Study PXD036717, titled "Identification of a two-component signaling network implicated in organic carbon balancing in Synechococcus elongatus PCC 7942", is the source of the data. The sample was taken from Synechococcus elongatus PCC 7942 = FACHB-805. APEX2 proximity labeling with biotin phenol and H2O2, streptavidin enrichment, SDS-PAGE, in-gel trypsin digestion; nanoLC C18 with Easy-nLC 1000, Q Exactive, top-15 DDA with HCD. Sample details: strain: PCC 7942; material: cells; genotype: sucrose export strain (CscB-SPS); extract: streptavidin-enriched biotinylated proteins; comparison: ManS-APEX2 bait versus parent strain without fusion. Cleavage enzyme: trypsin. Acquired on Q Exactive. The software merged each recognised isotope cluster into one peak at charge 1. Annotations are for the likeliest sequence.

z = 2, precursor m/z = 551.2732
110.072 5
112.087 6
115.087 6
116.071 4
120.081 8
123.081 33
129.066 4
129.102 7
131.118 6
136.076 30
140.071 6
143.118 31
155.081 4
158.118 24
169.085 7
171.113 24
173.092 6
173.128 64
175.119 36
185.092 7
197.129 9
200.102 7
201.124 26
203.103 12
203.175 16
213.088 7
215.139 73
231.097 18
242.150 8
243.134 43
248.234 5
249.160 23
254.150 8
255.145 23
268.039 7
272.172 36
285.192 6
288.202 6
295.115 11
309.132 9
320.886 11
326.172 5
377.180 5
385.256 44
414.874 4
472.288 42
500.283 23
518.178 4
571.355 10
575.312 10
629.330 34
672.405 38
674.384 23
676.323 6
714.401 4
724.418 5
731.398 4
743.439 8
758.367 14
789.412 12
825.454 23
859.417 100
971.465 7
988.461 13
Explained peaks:
* 112.09 = Imm-R-NH3
* 175.12 = y(1)
* 215.14 = a(2)
* 243.13 = b(2)
* 255.15 = y(2)-NH3
* 272.17 = y(2)
* 326.17 = b(3)-H2O
* 385.26 = y(3)
* 500.28 = y(4)
* 629.33 = y(5)
* 758.37 = y(6)
* 859.42 = y(7)
* 988.46 = y(8)
Rank 1: LETEEDLPR [99%]
PTMs: none | Theoretical neutral mass: 1100.5350 Da | Explained intensity: 40% | Cleavages seen: 8 of 8 | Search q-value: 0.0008 | Neutral mass: 1100.532 Da | Order not shown by the fragments: none